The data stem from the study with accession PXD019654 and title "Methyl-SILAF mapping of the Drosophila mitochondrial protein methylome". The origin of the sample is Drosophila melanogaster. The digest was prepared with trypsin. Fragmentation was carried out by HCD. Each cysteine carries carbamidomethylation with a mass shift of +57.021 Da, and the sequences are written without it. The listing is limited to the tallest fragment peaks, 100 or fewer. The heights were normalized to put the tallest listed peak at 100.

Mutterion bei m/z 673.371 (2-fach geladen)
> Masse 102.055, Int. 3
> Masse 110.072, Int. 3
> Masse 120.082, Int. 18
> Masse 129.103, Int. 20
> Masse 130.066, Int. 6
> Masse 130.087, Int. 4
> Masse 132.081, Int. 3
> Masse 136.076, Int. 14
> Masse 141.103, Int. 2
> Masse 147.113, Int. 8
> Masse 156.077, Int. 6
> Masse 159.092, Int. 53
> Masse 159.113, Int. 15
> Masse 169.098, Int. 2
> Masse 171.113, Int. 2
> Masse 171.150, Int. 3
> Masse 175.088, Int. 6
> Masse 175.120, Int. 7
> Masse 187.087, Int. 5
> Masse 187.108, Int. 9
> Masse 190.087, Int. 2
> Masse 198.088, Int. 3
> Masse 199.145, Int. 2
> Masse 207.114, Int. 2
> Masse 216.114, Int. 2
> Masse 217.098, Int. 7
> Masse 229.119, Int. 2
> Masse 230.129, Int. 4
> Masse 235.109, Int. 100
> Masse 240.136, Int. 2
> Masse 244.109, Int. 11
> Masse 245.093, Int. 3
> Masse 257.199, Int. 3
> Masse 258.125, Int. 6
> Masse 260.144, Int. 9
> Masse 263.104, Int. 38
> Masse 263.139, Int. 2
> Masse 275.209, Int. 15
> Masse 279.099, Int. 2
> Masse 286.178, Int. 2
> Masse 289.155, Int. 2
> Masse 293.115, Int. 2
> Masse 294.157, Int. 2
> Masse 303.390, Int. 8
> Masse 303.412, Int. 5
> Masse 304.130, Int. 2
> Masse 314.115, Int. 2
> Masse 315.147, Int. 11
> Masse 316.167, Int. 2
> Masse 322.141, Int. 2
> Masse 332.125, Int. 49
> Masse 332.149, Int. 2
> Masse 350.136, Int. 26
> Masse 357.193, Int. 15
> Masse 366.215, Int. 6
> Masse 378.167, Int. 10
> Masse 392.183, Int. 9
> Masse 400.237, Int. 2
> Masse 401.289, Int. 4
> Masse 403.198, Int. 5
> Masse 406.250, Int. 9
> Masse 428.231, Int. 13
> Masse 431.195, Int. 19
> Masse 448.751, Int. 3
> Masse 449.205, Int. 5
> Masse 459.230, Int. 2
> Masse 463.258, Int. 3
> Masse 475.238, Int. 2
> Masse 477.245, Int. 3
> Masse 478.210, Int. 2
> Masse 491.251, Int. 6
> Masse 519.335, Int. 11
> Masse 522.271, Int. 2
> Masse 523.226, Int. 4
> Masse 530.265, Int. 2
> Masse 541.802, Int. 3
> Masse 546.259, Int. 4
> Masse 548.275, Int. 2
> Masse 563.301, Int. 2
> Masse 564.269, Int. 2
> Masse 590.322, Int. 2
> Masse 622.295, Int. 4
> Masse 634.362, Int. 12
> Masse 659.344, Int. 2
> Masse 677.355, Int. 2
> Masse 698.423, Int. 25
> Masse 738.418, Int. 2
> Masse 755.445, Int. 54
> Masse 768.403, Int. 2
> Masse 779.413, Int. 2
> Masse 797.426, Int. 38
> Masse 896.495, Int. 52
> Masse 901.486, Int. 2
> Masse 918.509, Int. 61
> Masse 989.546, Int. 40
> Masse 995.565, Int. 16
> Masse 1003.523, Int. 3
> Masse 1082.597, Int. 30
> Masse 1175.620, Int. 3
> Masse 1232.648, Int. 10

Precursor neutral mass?
The calculation (m/z − 1.00728) × 2 returns 1344.727 Da.

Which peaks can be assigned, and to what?
y1 at 175.120, y3 at 401.289, y6 at 698.423, y7 at 755.445, y8 at 918.509, y9 at 989.546, y10 at 1175.620, y11 at 1232.648, b2 at 171.113, b3 at 357.193, b4 at 428.231, y7-NH3 at 738.418, y8-NH3 at 901.486, a4 at 400.237, int(GWA) at 315.147, int(GWAY) at 478.210, imm E at 102.055, imm Y at 136.076, imm W at 159.092

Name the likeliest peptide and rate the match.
{"IGWAYGPAELIR": "very strong, 99%"}
Probable co-eluting peptide: DFSVVYDLMKK/2 at m/z 672.85, with y1 at 147.113, b2 at 263.104, y2 at 275.209, b3 at 350.136, y3 at 406.250, b4 at 449.205, y4 at 519.335, b5 at 548.275, y5 at 634.362, y6 at 797.426, y7 at 896.495, y8 at 995.565, y9 at 1082.597